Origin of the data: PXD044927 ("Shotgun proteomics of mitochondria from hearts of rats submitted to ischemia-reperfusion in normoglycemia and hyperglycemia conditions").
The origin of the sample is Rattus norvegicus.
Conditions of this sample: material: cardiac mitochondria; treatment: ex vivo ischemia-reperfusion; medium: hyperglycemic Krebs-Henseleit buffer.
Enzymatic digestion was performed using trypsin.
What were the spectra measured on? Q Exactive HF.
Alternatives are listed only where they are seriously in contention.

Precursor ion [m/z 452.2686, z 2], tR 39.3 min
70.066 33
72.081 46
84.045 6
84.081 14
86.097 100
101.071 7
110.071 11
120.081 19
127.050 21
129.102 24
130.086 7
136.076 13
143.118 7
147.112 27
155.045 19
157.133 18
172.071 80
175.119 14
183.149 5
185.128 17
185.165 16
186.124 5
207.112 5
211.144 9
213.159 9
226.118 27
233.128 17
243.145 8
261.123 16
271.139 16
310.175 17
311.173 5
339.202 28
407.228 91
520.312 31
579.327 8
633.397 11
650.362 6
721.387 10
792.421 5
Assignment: GNVIIPYK
Conf.: 99%
Mods: none | Molecular formula: C43H70N10O11 | Monoisotopic mass: 902.5226 Da | Precursor error: +0.1 ppm | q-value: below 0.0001 | Order taken from the database: G1-N2
Ions assigned:
147.112	y1
310.175	y2
407.228	y3
520.312	y4
633.397	y5
172.071	b2
271.139	b3
129.102	y1-18
130.086	y1-17
155.045	b2-17
243.145	a3
183.149	internal IP-28
185.165	internal VI-28
211.144	internal IP
213.159	internal VI
233.128	internal PY-28
261.123	internal PY
70.066	immonium P
72.081	immonium V
84.081	immonium K-17
86.097	immonium L/I
136.076	immonium Y